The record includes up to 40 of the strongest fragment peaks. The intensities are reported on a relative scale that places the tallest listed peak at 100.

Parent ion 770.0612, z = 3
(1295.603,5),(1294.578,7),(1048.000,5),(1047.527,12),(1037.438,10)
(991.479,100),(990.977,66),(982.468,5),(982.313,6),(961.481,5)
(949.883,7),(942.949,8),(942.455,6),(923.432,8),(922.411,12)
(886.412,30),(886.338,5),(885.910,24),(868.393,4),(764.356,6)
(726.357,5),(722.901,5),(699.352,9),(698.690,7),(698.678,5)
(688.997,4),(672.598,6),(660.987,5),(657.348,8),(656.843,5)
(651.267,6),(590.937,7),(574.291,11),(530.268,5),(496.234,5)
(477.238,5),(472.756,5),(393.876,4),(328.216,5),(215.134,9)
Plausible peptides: {"TLLPIPEHLGSLDGTLESMER": "fairly high, 90%"}
Modifications: none
Error: -7.0 ppm
Matched intensity: 73%
Backbone bonds with an ion: 9 of 20
Measured neutral mass: 2307.162 Da
Order not shown by the fragments: T1-L2, P6-L9, G10-L12, G14-T15, E17-R21
Explained peaks: 215.134 = b2, 328.216 = b3, 477.238 = int. IPEH, 574.291 = int. PIPEH, 651.267 = y5, 660.987 = y18+++, 698.678 = y19+++, 764.356 = y6, 885.910 = y16++, 886.412 = y16++ 13C, 922.411 = y8, 942.455 = y17++, 942.949 = y17++ 13C, 982.468 = y18-NH3++, 990.977 = y18++, 991.479 = y18++ 13C, 1037.438 = y9, 1047.527 = y19++, 1294.578 = y12

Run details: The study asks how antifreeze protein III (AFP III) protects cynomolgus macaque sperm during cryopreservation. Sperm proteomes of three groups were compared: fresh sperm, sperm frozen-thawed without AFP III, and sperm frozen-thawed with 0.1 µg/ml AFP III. The sample: organism: Macaca fascicularis; material: sperm. The protein sample was treated with trypsin for digestion. The mass spectrometer was timsTOF Pro.